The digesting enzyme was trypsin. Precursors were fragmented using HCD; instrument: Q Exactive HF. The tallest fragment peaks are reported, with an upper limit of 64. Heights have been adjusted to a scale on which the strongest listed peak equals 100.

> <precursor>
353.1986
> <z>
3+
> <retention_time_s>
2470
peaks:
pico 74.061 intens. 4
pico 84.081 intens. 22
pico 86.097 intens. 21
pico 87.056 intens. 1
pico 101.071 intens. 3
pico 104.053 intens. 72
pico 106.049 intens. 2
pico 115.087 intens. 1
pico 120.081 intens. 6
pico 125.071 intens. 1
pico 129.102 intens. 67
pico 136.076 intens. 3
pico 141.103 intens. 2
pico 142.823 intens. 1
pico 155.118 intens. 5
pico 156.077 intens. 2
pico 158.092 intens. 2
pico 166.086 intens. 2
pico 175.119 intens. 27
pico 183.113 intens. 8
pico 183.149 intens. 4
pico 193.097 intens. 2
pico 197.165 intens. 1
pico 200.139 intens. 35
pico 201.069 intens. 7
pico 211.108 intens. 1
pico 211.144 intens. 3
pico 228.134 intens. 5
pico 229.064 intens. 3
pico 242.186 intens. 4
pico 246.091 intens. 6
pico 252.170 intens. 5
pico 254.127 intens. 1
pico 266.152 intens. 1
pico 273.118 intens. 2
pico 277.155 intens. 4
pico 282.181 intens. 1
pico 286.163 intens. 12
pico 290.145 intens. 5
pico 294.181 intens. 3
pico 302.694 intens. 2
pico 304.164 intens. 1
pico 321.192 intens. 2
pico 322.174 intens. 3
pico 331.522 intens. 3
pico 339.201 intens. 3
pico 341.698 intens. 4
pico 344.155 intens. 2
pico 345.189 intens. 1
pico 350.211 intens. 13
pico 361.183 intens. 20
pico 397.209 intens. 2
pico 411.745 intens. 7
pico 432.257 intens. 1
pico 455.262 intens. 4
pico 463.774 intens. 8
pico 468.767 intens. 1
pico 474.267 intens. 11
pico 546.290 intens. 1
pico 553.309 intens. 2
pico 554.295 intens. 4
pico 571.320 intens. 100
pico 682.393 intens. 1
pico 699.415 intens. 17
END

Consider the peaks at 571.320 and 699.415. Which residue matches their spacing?
Observed difference: 128.095. Matching residue: lysine (K). Residue mass: 128.095.

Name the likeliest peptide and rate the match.
MNIKPLADR, confident

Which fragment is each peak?
y5 = 571.320; imm M = 104.053; NI-CO internal = 200.139; y1 = 175.119; imm K-NH3 = 84.081; imm L/I = 86.097; y3 = 361.183; y6 = 699.415; y6^2 = 350.211; y5^2 = 286.163; y4 = 474.267; y8^2 = 463.774; b2 = 246.091; NI internal = 228.134; y2 = 290.145; y6-NH3^2 = 341.698; y8-NH3^2 = 455.262; IK internal = 242.186; PL-CO internal = 183.149; y5-NH3 = 554.295; y5-H2O^2 = 277.155; b2-NH3 = 229.064; PL internal = 211.144; y5-H2O = 553.309; y1-NH3 = 158.092; y3-NH3 = 344.155; PLAD internal = 397.209; y2-NH3 = 273.118; imm N = 87.056; y6-NH3 = 682.393; PLA internal = 282.181